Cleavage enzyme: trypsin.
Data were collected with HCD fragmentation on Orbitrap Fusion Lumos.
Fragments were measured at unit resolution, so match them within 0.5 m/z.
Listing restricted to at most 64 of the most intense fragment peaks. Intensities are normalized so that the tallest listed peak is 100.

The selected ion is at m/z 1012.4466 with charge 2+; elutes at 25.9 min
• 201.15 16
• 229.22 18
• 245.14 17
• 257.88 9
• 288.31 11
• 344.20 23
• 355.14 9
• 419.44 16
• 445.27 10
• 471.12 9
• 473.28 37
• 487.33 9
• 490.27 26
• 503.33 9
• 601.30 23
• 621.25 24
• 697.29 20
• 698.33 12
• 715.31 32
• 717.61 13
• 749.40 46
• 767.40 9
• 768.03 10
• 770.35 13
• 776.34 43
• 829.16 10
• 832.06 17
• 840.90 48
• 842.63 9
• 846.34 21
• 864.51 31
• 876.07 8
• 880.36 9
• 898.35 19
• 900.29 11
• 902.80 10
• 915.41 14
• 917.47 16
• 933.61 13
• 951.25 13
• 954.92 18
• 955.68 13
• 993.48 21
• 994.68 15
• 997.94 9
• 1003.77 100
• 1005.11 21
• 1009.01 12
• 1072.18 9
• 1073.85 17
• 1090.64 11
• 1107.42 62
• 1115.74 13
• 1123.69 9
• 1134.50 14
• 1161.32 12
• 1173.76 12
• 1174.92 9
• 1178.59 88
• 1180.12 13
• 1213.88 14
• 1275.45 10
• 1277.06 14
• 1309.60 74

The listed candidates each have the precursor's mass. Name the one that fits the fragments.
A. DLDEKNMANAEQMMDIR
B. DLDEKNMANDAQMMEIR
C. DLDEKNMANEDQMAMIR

(C)
The number of matched b and y ions is 16 for A, 16 for B and 23 for C.

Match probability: 99%
Ion assignments:
201.15	a2
229.22	b2
288.31	y2
344.20	b3
445.27	a4
473.28	b4
490.27	y4
601.30	b5
621.25	y5
697.29	b6-H2O
715.31	b6
749.40	y6
776.34	y13++
840.90	y14++
846.34	b7
864.51	y7
917.47	b8
954.92	y16++
993.48	y8
1003.77	prec-H2O++
1107.42	y9
1178.59	y10
1275.45	b11
1309.60	y11